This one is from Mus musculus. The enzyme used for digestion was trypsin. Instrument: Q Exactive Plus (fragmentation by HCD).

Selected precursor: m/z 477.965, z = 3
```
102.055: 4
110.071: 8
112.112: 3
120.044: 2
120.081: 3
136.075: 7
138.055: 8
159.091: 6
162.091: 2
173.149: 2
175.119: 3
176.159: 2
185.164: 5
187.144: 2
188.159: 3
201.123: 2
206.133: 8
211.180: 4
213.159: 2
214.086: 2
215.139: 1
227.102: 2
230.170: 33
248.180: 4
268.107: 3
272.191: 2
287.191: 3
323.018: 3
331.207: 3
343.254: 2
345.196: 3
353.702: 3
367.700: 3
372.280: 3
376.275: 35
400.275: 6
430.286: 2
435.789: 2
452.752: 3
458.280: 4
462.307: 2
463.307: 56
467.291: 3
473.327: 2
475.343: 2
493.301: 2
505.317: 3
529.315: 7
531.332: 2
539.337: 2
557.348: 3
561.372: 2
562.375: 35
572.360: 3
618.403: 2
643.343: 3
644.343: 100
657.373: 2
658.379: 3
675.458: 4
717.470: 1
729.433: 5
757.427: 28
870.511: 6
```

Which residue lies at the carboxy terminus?
Lysine, symbol K.

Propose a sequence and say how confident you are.
[TMT6plex]-GIEDIIVSK[TMT6plex] (near certain)

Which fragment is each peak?
102.055: imm. E; 185.164: internal IV-CO; 213.159: internal IV; 230.170: intact tag; 287.191: b1+; 372.280: a2+; 376.275: y1+; 400.275: b2+; 463.307: y2+; 529.315: b3+; 562.375: y3+; 644.343: b4+; 675.458: y4+; 729.433: a5+; 757.427: b5+; 870.511: b6+